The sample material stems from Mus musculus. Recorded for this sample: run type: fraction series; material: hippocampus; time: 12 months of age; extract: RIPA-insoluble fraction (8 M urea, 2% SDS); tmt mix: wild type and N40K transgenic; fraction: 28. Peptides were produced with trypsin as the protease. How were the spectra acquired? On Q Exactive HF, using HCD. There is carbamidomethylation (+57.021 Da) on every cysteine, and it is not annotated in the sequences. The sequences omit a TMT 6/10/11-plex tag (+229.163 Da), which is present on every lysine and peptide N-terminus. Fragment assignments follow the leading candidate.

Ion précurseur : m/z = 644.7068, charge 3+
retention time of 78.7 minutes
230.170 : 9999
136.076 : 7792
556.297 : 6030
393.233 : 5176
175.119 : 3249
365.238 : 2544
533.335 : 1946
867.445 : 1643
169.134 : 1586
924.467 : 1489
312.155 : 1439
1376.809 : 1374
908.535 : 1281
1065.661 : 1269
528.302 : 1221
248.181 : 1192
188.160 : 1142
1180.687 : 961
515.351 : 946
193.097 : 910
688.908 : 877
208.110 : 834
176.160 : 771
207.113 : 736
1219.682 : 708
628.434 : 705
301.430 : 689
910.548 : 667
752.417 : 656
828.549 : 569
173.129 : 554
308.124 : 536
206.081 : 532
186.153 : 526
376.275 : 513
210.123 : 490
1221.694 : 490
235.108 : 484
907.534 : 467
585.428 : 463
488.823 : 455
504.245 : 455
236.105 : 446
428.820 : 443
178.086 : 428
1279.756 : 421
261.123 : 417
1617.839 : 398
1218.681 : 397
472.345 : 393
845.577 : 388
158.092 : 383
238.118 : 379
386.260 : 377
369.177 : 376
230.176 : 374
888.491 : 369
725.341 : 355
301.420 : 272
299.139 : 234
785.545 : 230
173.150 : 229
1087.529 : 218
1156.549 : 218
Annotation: 175.119 [y1 +R], 845.577 [y5], 1065.661 [y7 +GY], 533.335 [y7(2+)], 1180.687 [y8 +D], 1279.756 [y9 +V], 1376.809 [y10 +P], 688.908 [y10(2+)], 393.233 [b1 +Y], 556.297 [b2 +Y], 752.417 [b4 +PV], 867.445 [b5 +D], 924.467 [b6 +G], 1087.529 [b7 +Y], 158.092 [y1-NH3], 515.351 [y2-NH3], 628.434 [y3-NH3], 828.549 [y5-NH3], 1156.549 [b8-H2O], 365.238 [a1], 528.302 [a2], 261.123 [internal YP], 308.124 [internal GYS], 312.155 [internal PVD], 369.177 [internal PVDG], 136.076 [immonium Y], 230.170 [intact tag]
Best hit: YYPVDGYSLLKR, 99%
Modified residues: only the fixed ones; Calculated mass: 1931.0922 Da; Cleavages seen: 8 of 11; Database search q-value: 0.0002